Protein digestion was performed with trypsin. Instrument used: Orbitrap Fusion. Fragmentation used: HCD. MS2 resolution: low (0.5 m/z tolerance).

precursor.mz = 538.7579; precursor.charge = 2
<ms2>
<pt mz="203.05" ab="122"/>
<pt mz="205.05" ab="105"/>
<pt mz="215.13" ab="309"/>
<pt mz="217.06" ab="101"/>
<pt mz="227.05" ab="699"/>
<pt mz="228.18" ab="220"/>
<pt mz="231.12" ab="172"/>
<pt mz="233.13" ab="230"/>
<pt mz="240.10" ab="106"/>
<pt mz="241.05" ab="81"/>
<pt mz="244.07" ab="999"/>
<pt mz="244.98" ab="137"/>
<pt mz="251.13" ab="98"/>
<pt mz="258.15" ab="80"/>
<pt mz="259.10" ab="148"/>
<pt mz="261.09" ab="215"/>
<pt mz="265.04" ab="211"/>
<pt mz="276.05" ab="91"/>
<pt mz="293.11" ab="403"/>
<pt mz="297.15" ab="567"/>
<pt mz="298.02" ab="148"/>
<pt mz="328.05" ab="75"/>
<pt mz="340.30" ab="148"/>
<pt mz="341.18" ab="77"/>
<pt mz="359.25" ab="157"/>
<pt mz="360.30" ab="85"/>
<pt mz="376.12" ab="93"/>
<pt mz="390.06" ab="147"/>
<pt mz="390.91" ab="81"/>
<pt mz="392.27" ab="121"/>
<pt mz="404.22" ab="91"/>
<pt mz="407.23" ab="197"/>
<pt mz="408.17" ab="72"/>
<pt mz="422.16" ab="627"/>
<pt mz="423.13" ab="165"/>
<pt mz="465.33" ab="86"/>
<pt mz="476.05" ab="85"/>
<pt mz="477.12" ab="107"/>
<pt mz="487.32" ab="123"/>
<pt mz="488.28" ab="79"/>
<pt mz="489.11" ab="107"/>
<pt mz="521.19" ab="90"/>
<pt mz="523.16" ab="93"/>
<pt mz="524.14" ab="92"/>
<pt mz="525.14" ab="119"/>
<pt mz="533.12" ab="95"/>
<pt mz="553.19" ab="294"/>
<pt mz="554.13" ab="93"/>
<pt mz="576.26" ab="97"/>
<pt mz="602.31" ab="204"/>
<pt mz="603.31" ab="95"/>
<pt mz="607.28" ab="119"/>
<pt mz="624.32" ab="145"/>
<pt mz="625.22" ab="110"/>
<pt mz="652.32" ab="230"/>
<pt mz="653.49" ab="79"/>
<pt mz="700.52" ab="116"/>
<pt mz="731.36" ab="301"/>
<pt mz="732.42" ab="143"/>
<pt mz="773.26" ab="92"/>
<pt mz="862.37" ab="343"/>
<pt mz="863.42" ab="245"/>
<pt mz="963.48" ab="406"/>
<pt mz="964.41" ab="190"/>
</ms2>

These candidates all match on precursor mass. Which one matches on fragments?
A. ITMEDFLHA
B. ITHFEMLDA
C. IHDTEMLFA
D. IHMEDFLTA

A: ITMEDFLHA.

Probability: 99%
What each peak is:
ion	m/z
y2	227.05
y3	340.30
y4	487.32
y4++	244.07
y5	602.31
y6	731.36
y7	862.37
y8	963.48
b2	215.13
b3-H2O	328.05
y5 13C	603.31
y6 13C	732.42
y7 13C	863.42
y8 13C	964.41